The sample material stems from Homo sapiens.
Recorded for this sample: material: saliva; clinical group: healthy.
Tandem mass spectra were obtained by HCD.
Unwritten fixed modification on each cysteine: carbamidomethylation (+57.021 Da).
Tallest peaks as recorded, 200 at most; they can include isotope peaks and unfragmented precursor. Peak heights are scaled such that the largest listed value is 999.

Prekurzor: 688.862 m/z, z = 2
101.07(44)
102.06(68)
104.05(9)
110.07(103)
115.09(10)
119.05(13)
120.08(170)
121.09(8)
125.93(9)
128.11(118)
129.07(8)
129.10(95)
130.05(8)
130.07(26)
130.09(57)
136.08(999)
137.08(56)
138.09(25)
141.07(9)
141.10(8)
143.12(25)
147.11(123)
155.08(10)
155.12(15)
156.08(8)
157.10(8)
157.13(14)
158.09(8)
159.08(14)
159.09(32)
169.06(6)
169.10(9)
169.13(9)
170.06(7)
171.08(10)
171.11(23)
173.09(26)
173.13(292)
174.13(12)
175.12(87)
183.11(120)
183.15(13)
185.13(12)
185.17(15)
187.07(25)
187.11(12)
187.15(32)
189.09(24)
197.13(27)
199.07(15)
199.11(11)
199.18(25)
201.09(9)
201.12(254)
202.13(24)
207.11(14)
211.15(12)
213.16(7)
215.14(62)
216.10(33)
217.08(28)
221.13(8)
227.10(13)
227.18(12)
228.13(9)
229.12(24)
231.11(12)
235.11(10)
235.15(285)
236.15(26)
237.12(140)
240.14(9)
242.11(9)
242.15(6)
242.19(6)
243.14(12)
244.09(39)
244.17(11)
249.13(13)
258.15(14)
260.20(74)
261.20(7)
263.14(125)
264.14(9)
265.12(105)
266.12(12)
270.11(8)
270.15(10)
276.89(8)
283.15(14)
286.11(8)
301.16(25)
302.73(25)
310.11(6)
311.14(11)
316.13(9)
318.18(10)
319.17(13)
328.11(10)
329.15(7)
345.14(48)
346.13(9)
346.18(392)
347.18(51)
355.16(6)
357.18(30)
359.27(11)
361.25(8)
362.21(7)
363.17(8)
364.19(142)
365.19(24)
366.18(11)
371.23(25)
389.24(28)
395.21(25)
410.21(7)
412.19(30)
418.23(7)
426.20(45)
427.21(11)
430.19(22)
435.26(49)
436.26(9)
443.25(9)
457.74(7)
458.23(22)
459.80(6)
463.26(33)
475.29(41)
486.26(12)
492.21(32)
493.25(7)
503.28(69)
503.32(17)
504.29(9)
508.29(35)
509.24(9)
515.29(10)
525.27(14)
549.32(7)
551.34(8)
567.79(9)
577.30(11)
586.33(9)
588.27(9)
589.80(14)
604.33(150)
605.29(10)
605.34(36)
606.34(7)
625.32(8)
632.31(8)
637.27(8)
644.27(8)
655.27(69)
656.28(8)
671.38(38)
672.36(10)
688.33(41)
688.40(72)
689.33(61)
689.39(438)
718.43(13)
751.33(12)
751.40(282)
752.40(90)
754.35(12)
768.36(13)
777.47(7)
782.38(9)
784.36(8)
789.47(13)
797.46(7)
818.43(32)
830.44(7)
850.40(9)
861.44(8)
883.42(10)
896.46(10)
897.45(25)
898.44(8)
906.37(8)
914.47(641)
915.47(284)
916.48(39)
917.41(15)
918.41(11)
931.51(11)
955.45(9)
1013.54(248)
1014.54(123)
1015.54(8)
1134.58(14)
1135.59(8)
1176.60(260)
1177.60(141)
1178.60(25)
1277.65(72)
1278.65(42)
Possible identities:
- VTYVYFTNELK (confidence 0.99)
Theoretical neutral mass: 1375.7024 Da | Bond coverage: 10 of 10 | Protein: Tumor necrosis factor ligand superfamily member 10 (TNFSF10, P50591) | Location: 33-43 | Protein's organism: Homo sapiens
Fragment ions: imm(E) (102.06); imm(F) (120.08); imm(F)+i (121.09); y1-18 (129.10); y1-17 (130.09); imm(Y) (136.08); imm(Y)+i (137.08); y1 (147.11); a2 (173.13); a2+i (174.13); b2-18 (183.11); b2 (201.12); b2+i (202.13); internal EL-28 (215.14); internal TN (216.10); internal FT-28 (221.13); internal FT-18 (231.11); internal YV-28 (235.15); internal YV-28+i (236.15); internal TY-28 (237.12); y2-18 (242.19); internal EL (243.14); internal NE (244.09); internal FT (249.13); y2 (260.20); y2+i (261.20); internal YV (263.14); internal YV+i (264.14); internal TY (265.12); internal TY+i (266.12); internal YF-28 (283.15); internal YF (311.14); internal TNE (345.14); b3-18 (346.18); b3-18+i (347.18); internal NEL (357.18); internal FTN (363.17); b3 (364.19); b3+i (365.19); y3-18 (371.23); y3 (389.24); internal VYF (410.21); internal YFT (412.19); internal YVY (426.20); internal YVY+i (427.21); a4 (435.26); a4+i (436.26); y7^2 (457.74); internal TNEL (458.23); b4 (463.26); y4-17 (486.26); internal FTNE (492.21); y4 (503.28); y4+i (504.29); y5 (604.33); y5+i (605.34); y5+2i (606.34); y6 (751.40); y6+i (752.40); y7-18 (896.46); y7-17 (897.45); y7-17+i (898.44); y7 (914.47); y7+i (915.47); y7+2i (916.48); y8 (1013.54); y8+i (1014.54); y8+2i (1015.54); y9 (1176.60); y9+i (1177.60); y9+2i (1178.60); y10 (1277.65); y10+i (1278.65)